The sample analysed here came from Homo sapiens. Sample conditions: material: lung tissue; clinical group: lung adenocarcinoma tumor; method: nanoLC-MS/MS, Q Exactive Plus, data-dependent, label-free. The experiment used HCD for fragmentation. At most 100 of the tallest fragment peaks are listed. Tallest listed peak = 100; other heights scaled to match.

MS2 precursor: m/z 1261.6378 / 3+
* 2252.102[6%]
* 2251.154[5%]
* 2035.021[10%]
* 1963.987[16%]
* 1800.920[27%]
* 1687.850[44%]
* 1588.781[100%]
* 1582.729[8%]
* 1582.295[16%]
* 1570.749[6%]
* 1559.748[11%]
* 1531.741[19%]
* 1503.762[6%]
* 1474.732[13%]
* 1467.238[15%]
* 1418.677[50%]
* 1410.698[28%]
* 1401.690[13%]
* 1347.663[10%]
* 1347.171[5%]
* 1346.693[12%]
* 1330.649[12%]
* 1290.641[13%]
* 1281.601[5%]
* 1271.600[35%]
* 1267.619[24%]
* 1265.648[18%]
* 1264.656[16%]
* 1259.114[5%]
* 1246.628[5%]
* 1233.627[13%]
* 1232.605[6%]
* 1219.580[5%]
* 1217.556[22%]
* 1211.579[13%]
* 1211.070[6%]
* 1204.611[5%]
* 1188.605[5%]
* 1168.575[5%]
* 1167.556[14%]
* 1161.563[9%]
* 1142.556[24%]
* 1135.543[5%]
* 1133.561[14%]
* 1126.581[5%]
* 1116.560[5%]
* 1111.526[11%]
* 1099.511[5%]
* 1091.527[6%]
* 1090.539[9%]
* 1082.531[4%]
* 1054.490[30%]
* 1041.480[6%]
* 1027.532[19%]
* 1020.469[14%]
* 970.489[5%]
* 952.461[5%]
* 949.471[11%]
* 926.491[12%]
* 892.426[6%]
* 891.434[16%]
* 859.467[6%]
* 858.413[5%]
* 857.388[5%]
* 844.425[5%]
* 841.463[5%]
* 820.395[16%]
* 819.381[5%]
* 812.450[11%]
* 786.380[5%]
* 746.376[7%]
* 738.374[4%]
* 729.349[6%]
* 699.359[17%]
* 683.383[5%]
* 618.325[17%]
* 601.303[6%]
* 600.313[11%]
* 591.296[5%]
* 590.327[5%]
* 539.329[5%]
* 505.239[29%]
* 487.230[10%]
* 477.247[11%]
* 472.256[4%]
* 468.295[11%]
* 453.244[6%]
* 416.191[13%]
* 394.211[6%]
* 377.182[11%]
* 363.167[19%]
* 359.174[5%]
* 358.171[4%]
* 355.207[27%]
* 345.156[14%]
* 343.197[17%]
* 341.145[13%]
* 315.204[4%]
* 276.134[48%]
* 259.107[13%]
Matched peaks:
mz,ion
355.207,y3+ +HAK
468.295,y4+ +I
539.329,y5+ +A
699.359,y6+ +C(+57.02)
812.450,y7+ +L
926.491,y8+ +N
1027.532,y9+ +T
1142.556,y10+ +D
1271.600,y11+ +E
1418.677,y12+ +F
1531.741,y13+ +L
1588.781,y14+ +G
1687.850,y15+ +V
844.425,y15++
1800.920,y16+ +L
1963.987,y17+ +Y
2035.021,y18+ +A
1082.531,y19++ +E
1161.563,y21++ +AS
1346.693,y24++ +LQE
2252.102,b21+
1126.581,b21++
1570.749,y14-H2O+
786.380,y14-NH3++
1281.601,y23-NH3++
345.156,internal LC(+57.02)A
363.167,internal FQS
Proposed sequence: LRFQSSAVMALQEASEAYLVGLFEDTNLC(+57.02)AIHAK (99%)
PTMs: carbamidomethylation on C29 | Formula: C167H264N44O52S2 | Matched intensity: 40% | Backbone bonds with an ion: 19 of 33 | Source protein: Histone H3.2 (H3C15, Q71DI3) | Residues the ladder does not order: L1-A10, L11-E13, A14-S15, H32-K34